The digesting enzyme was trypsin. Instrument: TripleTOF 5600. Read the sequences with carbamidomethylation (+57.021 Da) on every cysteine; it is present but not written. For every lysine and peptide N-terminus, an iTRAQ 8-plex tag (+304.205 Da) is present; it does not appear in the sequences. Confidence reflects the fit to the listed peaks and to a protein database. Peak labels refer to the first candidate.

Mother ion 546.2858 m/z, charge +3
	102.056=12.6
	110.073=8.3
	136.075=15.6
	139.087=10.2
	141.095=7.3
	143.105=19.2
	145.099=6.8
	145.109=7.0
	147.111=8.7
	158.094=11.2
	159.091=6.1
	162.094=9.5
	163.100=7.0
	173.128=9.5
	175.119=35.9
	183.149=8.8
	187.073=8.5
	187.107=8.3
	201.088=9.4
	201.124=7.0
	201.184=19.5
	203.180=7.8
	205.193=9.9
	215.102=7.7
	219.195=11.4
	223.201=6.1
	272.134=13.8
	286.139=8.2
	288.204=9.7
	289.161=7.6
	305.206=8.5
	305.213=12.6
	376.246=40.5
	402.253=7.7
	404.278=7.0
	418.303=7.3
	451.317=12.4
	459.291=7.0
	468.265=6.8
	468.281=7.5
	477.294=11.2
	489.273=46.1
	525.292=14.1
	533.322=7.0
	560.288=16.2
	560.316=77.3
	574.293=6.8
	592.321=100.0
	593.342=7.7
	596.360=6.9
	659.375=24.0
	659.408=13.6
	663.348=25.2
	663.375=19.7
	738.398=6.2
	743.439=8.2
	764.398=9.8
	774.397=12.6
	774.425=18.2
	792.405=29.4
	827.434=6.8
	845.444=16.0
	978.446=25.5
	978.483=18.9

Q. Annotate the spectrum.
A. 175.119 [y1], 289.161 [y2], 402.253 [y3], 489.273 [y4], 560.316 [y5], 659.375 [y6], 774.397 [y7], 845.444 [y8], 376.246 [b1], 477.294 [b2], 592.321 [b3], 663.375 [b4], 792.405 [b5], 978.483 [b7], 158.094 [y1-NH3], 272.134 [y2-NH3], 827.434 [y8-H2O], 459.291 [b2-H2O], 173.128 [internal SL-CO], 187.107 [internal DV-CO], 201.088 [internal AE], 201.124 [internal SL], 215.102 [internal DV], 286.139 [internal ADV], 102.056 [E immonium], 305.213 [tag ion]

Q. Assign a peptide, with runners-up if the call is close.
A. ATDAEADVASLNR, probability 99%

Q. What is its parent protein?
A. Tropomyosin 1 (TPM1, A0ABI7YWB5), residues 120 to 132 (not unique: other genes encoding it, 1).